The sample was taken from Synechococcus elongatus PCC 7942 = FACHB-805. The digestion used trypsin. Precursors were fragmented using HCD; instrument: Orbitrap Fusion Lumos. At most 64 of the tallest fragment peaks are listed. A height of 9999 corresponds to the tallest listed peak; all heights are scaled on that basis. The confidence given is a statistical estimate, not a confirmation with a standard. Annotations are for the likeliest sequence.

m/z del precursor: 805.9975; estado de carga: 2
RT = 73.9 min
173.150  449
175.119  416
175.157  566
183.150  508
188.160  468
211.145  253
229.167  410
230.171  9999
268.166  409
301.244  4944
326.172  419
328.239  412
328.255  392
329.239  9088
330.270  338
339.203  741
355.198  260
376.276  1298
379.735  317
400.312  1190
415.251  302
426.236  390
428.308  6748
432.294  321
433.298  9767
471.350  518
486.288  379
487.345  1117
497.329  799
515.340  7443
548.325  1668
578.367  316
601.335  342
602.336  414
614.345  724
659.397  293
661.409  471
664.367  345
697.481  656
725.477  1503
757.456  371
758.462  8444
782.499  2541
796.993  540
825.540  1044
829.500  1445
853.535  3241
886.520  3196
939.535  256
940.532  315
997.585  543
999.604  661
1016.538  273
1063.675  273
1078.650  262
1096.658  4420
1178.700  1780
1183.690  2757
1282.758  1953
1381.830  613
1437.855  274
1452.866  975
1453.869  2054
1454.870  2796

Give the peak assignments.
{"183.150": "int PL-CO", "211.145": "int PL", "230.171": "whole tag", "268.166": "int PLG", "301.244": "a1", "326.172": "int PLD", "329.239": "b1", "339.203": "int PLGA", "355.198": "int SPLG", "376.276": "y1", "400.312": "a2", "415.251": "y6^2", "428.308": "b2", "433.298": "y2", "487.345": "a3", "497.329": "b3-H2O", "515.340": "b3", "548.325": "y3", "661.409": "y4", "697.481": "a5", "725.477": "b5", "758.462": "y5", "782.499": "b6", "796.993": "precursor-H2O^2", "825.540": "a7", "829.500": "y6", "853.535": "b7", "886.520": "y7", "999.604": "y8", "1063.675": "b9", "1078.650": "y9-H2O", "1096.658": "y9", "1178.700": "b10", "1183.690": "y10", "1282.758": "y11"}

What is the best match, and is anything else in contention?
(tmt)-VVSPLGAPLDGK(tmt)
Confidence in the match: near certain

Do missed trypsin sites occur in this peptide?
None were missed.

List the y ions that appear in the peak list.
y1, y2, y3, y4, y5, y6, y7, y8, y9, y10 and y11.